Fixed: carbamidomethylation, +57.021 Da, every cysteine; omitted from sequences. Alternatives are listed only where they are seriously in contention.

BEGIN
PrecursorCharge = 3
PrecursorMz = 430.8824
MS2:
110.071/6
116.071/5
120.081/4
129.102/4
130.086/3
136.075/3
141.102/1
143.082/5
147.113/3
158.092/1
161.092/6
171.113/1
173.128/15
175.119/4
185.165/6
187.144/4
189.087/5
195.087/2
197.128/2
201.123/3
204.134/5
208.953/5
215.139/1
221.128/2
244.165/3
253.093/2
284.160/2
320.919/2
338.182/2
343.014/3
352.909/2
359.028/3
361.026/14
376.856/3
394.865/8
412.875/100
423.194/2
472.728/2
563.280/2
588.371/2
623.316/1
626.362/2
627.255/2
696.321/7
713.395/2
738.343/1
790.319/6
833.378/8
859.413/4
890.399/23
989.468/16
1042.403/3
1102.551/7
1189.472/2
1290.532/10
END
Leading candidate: STTSTPHDAVFK
Posterior probability: 0.90
Modifications: none | Explained intensity: 12% | Cleavages seen: 3 of 11 | Precursor neutral mass: 1289.625 Da
Peak assignments:
m/z 110.071: H immonium
m/z 120.081: F immonium
m/z 129.102: y_1-H2O
m/z 130.086: y_1-NH3
m/z 147.113: y_1
m/z 161.092: a_2
m/z 189.087: b_2
m/z 197.128: y_3²⁺
m/z 1102.551: y_10

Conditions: Peptides were generated by digestion with trypsin. Instrument used: Orbitrap Fusion Lumos. Fragment peaks have been charge-reduced to 1+ wherever their charge could be determined.